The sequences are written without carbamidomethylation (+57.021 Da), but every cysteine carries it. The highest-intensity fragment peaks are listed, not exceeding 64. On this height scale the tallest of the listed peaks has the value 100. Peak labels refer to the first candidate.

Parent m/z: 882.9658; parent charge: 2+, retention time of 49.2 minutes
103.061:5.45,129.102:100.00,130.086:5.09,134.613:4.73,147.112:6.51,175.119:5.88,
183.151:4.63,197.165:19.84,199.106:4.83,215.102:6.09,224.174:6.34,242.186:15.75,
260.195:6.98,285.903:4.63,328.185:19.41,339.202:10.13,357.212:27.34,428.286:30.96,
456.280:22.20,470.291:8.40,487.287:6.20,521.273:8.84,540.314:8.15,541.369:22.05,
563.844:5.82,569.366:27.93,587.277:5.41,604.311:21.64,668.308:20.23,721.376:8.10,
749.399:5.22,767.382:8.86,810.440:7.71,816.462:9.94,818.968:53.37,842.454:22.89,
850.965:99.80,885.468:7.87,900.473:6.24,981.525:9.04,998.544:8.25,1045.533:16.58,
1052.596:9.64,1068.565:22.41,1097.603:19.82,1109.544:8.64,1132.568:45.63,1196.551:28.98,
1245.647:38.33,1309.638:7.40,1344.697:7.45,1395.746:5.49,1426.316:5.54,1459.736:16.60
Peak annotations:
mz,ion
147.112,y(1)
260.195,y(2)
521.273,y(4)
668.308,y(5)
767.382,y(6)
1109.544,y(9)
1196.551,y(10)
1309.638,y(11)
242.186,b(2)
357.212,b(3)
456.280,b(4)
569.366,b(5)
885.468,b(8)
998.544,b(9)
1097.603,b(10)
129.102,y(1)-H2O
130.086,y(1)-NH3
604.311,y(5)-CH4SO
816.462,y(7)-CH4SO
1045.533,y(9)-CH4SO
1132.568,y(10)-CH4SO
1245.647,y(11)-CH4SO
1459.736,y(13)-CH4SO
224.174,b(2)-H2O
339.202,b(3)-H2O
981.525,b(9)-NH3
540.314,b(10)-H2O²⁺
428.286,a(4)
541.369,a(5)
850.965,p-CH4SO²⁺
328.185,internal LDV
Plausible peptides:
- KLDVLSNDLVM(+15.99)NM(+15.99)LK, 0.99
Mods: oxidation on M11 and oxidation on M13 | Formula: C75H133N19O25S2 | Calculated monoisotopic mass: 1763.9161 Da | Precursor mass error: +0.5 ppm | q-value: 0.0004 | Protein's organism: Homo sapiens | Neutral mass: 1763.917 Da

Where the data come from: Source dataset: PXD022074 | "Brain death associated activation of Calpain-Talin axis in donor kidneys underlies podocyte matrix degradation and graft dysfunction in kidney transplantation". Material from Homo sapiens was analysed. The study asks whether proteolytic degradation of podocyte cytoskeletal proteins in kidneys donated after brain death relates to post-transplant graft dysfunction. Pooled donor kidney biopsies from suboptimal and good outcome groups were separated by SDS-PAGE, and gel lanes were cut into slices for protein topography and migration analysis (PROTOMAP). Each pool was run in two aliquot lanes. Recorded for this sample: run type: fraction series; material: kidney cortex biopsy, pooled; fraction: gel slice 16. Protease used: trypsin. The mass spectrometer was Q Exactive HF.